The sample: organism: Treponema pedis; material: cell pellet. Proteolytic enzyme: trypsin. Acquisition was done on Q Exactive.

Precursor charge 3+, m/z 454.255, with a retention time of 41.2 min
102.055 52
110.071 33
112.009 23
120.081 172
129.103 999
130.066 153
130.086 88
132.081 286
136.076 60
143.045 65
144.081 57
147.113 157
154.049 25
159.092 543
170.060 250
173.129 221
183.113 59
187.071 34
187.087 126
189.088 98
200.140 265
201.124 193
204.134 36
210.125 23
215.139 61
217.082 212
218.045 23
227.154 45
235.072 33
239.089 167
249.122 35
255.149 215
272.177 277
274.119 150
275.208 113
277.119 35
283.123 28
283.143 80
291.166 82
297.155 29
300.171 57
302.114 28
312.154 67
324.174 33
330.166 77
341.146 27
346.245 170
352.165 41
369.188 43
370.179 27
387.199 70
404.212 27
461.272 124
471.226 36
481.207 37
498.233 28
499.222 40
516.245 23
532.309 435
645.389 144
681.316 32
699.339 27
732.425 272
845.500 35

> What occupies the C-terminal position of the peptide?
Lysine, written K.

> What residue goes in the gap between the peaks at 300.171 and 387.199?
The residue mass of serine (S) is 87.032, which matches the gap of 87.028.

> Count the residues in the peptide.
The peptide is 12 residues long.

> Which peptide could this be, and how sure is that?
WLSEISIADAKK
Confidence: near certain, 99%
Alternative assignments: n/a

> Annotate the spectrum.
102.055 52 immonium E
110.071 33 unknown
112.009 23 unknown
120.081 172 unknown
129.103 999 y1-H2O
130.066 153 unknown
130.086 88 y1-NH3
132.081 286 unknown
136.076 60 unknown
143.045 65 unknown
144.081 57 unknown
147.113 157 y1
154.049 25 unknown
159.092 543 immonium W
170.060 250 unknown
173.129 221 unknown
183.113 59 unknown
187.071 34 unknown
187.087 126 unknown
189.088 98 unknown
200.140 265 unknown
201.124 193 unknown
204.134 36 unknown
210.125 23 unknown
215.139 61 unknown
217.082 212 unknown
218.045 23 unknown
227.154 45 unknown
235.072 33 unknown
239.089 167 unknown
249.122 35 unknown
255.149 215 unknown
272.177 277 a2
274.119 150 unknown
275.208 113 y2
277.119 35 unknown
283.123 28 unknown
283.143 80 unknown
291.166 82 unknown
297.155 29 unknown
300.171 57 b2
302.114 28 unknown
312.154 67 LSE-H2O internal
324.174 33 unknown
330.166 77 LSE internal
341.146 27 unknown
346.245 170 y3
352.165 41 unknown
369.188 43 b3-H2O
370.179 27 unknown
387.199 70 b3
404.212 27 unknown
461.272 124 y4
471.226 36 unknown
481.207 37 unknown
498.233 28 b4-H2O
499.222 40 unknown
516.245 23 b4
532.309 435 y5
645.389 144 y6
681.316 32 unknown
699.339 27 unknown
732.425 272 y7
845.500 35 unknown

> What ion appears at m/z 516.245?
The m/z 516.245 peak is b4, meaning the first 4 residues (WLSE), charge 1+.

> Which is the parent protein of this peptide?
Carbamate kinase (arcC, S6A0G4, Treponema pedis), residues 246 to 257.

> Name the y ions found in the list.
y1, y2, y3, y4, y5, y6 and y7.

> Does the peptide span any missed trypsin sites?
Number missed: 1, directly after K11.